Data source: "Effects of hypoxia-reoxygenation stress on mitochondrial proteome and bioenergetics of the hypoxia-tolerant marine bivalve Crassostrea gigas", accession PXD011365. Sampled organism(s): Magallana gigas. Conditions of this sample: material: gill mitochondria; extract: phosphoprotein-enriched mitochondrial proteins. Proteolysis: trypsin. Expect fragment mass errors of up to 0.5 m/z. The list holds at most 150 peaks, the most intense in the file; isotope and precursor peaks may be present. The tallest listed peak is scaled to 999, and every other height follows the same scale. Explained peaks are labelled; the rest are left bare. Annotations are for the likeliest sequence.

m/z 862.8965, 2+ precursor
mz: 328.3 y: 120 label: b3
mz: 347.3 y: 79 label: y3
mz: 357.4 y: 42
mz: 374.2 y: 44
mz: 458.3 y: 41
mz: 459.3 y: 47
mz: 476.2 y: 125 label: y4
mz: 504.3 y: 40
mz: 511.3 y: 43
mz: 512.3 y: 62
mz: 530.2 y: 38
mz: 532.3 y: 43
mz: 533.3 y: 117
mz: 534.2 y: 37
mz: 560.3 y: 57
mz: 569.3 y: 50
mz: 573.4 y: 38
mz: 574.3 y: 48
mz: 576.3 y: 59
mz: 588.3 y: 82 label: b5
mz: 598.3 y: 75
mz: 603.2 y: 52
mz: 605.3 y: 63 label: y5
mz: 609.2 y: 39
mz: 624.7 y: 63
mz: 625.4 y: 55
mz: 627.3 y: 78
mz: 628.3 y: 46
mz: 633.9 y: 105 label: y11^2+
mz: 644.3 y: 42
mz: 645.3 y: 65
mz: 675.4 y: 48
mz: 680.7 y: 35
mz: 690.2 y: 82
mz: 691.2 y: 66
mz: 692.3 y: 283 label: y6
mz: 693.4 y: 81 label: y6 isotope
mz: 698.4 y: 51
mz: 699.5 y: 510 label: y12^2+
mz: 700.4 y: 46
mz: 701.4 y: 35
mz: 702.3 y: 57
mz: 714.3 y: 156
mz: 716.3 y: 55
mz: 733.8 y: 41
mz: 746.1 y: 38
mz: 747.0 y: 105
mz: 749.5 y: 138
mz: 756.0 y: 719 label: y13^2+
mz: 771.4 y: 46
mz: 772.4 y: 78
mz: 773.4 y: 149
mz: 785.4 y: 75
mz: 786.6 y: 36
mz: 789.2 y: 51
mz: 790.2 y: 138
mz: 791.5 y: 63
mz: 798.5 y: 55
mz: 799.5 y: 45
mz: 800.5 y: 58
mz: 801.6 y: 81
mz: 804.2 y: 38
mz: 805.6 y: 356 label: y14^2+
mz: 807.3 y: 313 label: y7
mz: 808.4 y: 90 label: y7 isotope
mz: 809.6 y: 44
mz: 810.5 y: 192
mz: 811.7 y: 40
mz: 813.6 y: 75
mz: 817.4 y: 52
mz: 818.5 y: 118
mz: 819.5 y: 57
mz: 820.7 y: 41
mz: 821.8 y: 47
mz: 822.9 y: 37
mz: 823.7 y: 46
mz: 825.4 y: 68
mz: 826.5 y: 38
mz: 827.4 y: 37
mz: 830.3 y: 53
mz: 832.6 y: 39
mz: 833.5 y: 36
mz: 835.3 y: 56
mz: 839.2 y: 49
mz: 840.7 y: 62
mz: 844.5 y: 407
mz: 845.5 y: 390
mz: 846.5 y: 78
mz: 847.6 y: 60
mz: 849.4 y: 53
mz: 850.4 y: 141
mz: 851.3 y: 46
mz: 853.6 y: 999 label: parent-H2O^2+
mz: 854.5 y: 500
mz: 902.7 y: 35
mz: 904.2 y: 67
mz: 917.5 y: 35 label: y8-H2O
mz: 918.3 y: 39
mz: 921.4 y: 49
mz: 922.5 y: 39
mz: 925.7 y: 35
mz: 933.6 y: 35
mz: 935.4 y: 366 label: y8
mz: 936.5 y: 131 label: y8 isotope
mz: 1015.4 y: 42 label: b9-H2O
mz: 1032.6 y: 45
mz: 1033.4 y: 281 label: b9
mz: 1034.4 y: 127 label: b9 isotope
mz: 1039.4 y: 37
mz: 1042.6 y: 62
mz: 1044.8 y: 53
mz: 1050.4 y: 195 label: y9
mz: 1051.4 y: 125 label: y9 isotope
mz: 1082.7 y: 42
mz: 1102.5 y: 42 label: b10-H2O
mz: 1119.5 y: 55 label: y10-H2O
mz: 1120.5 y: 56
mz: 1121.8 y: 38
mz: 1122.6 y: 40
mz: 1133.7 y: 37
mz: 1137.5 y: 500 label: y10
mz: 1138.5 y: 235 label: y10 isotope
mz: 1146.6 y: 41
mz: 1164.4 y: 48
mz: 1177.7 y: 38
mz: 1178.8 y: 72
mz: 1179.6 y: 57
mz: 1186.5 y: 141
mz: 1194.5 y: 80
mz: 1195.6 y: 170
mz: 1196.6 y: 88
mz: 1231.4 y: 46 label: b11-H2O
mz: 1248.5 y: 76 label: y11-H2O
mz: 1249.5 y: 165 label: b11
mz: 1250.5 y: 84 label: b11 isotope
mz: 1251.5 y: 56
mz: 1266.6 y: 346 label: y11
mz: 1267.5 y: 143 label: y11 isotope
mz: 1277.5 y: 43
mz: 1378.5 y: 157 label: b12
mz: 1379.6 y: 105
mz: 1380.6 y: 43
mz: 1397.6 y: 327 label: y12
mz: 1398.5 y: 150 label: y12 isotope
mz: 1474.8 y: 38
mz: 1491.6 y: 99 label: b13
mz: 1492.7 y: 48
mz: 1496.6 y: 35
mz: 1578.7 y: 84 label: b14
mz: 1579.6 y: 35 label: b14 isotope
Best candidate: DVIMESDKDSEELSK, 99%
Formula: C70H117N17O31S; Matched intensity: 50%; Bonds covered: 14 of 14; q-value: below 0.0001; Measured neutral mass: 1723.778 Da; Residues whose order the peaks leave open: none